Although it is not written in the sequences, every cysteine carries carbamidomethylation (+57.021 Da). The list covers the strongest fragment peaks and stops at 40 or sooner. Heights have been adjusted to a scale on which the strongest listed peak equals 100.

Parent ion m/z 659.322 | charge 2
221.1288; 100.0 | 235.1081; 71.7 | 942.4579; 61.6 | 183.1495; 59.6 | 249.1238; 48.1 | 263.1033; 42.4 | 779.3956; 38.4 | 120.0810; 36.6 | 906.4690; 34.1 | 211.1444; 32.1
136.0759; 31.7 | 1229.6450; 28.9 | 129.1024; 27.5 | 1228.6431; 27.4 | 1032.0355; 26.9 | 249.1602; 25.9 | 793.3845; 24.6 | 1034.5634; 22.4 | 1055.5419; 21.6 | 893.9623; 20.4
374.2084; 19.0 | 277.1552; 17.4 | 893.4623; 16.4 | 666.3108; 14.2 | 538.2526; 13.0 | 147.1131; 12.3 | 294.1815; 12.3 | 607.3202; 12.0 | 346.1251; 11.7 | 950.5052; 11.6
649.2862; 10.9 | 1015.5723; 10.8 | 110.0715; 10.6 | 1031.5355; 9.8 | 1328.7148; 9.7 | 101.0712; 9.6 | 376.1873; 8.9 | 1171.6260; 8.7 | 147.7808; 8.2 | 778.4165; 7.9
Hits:
* N[+0.9840]FIYLQDEFK - 0.99
Modifications: deamidation on N1
Formula: C63H88N12O19
Theoretical neutral mass: 1316.6289 Da
Residues the ladder does not order: N1-F2, D7-E8
Fragment assignments: y1 at 147.1131; y2 at 294.1815; y4 at 538.2526; y5 at 666.3108; y6 at 779.3956; y7 at 942.4579; y8 at 1055.5419; b2 at 263.1033; b3 at 376.1873; y1-H2O at 129.1024; y2-NH3 at 277.1552; y5-NH3 at 649.2862; a2 at 235.1081; imm(Q) at 101.0712; imm(F) at 120.0810; imm(Y) at 136.0759

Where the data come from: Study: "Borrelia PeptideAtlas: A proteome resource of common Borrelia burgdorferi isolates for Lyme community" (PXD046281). The sample derives from Borreliella burgdorferi. Recorded for this sample: run type: fraction series; strain: B31-5A4; extract: total proteome, high pH reversed-phase fractionation; fraction: fraction 12.